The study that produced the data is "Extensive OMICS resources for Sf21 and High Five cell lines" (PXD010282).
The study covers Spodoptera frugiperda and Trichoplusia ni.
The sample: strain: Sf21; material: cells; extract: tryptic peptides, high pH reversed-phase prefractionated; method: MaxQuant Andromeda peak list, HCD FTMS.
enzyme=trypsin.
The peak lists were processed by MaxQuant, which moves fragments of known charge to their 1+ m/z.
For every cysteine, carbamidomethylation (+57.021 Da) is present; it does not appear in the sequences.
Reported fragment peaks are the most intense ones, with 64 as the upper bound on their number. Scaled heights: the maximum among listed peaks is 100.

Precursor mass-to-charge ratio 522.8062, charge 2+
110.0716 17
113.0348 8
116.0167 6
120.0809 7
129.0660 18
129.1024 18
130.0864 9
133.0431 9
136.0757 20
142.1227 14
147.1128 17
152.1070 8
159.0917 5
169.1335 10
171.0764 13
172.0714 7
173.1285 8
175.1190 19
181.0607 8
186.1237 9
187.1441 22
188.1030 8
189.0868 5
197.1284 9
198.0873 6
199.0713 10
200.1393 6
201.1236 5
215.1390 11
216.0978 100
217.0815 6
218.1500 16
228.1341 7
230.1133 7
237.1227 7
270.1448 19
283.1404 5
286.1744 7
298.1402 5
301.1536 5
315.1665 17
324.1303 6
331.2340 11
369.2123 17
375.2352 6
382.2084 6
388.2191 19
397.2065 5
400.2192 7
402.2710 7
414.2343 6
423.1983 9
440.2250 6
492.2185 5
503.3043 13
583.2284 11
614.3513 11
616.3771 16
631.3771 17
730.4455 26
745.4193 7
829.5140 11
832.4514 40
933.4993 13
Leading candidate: TNVVQTAIAK (confident)
Formula: C45H81N13O15; Mass error: +0.3 ppm; Bonds covered: 7 of 9; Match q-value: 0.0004; Neutral mass: 1043.598 Da
Marked peaks:
129.1024  y1-H2O
130.0864  y1-NH3
147.1128  y1
188.1030  a2
198.0873  b2-H2O
199.0713  b2-NH3
200.1393  y2-H2O
201.1236  y2-NH3
216.0978  b2
218.1500  y2
286.1744  int(TAI)
298.1402  b3-NH3
315.1665  b3
331.2340  y3
397.2065  b4-NH3
400.2192  int(VQTA)
402.2710  y4
414.2343  b4
614.3513  y6-NH3
631.3771  y6
730.4455  y7
829.5140  y8